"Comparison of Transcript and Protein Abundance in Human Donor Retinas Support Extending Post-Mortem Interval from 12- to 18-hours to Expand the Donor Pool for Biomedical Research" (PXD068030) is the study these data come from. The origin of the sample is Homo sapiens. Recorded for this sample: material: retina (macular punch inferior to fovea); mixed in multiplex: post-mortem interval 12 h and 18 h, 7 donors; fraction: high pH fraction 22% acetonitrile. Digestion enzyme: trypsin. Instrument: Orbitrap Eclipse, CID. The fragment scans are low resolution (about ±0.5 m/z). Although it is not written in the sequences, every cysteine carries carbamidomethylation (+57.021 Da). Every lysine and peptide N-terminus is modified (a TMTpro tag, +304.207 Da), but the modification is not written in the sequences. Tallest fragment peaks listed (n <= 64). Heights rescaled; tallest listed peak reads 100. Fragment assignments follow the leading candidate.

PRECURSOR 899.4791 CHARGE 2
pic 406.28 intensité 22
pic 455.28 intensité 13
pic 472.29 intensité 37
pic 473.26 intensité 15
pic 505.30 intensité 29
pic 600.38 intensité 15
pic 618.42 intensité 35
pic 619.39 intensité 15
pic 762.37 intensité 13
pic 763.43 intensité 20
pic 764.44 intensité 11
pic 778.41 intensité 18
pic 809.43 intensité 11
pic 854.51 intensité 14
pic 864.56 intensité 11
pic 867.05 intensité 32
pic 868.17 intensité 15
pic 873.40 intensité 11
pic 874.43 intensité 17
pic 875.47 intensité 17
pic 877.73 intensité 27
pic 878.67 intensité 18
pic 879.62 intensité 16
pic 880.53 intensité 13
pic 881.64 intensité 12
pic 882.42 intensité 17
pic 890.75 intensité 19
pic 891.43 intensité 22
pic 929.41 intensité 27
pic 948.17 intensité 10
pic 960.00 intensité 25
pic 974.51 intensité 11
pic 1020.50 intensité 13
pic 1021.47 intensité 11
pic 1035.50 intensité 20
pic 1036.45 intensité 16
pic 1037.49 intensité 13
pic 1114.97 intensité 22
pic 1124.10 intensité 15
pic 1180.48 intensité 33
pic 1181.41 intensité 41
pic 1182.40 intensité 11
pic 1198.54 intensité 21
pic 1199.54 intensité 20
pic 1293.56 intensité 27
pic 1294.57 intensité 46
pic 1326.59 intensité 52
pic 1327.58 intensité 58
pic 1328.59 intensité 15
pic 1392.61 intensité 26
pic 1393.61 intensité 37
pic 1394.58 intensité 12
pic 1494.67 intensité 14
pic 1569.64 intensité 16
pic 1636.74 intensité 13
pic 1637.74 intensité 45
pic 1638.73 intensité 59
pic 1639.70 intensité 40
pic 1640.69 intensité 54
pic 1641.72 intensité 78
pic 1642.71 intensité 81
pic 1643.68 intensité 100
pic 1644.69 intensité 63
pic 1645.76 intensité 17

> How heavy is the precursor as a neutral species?
Using (m/z − 1.00728) × 2, the mass is 1796.944 Da.

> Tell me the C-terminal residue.
That is arginine (R).

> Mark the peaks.
- 472.29: y(4)
- 763.43: y(6) +YQ
- 891.43: y(7) +Q
- 1020.50: y(8) +E
- 1180.48: y(9) +C
- 1293.56: y(10) +L
- 1392.61: y(11) +V
- 406.28: b(1) +T
- 505.30: b(2) +V
- 618.42: b(3) +L
- 778.41: b(4) +C
- 1035.50: b(6) +EQ
- 1198.54: b(7) +Y
- 1326.59: b(8) +Q
- 455.28: y(4)-NH3
- 873.40: y(7)-H2O
- 874.43: y(7)-NH3
- 600.38: b(3)-H2O or y(5)
- 890.75: precursor-H2O^2
- 473.26: y(4) 13C
- 619.39: b(3) 13C
- 764.44: y(6) 13C
- 1021.47: y(8) 13C
- 1036.45: b(6) 13C

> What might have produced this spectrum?
TVLCEQYQPSLR - secure, 99%

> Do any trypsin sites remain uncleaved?
There are none.